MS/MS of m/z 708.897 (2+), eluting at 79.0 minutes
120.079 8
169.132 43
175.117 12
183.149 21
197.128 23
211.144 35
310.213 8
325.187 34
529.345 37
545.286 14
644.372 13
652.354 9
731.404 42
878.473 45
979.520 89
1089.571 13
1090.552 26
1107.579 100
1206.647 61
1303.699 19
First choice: IPVQTFSN(deam)LQIR
How sure: 95%
Also possible: n/a
Calculated mass: 1415.7773 Da
Matched intensity: 100%
Bonds covered: 9 of 11
Source protein: Glial fibrillary acidic protein (GFAP, P14136)
Residues: 379-390
Species: Homo sapiens
Stretches of unproven order: L9-I11
Explained peaks: y1+ = 175.117, y4+ = 529.345, y5+ = 644.372, y6+ = 731.404, y7+ = 878.473, y8+ = 979.520, y9+ = 1107.579, y10+ = 1206.647, y11+ = 1303.699, y11++ = 652.354, b2+ = 211.144, b3+ = 310.213, y9-H2O+ = 1089.571, y9-NH3+ = 1090.552, y9-H2O++ = 545.286, a2+ = 183.149, internal PV-CO = 169.132, internal PV = 197.128, internal PVQ = 325.187, Imm-F = 120.079

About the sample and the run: Source organism: Homo sapiens. Recorded for this sample: clinical group: histologically normal; time: adult; material: spinal cord; extract: basic reversed-phase peptide fractionation; method: basic reversed-phase fractionation, LTQ Orbitrap Elite; fraction: 03. Fragmentation method: HCD.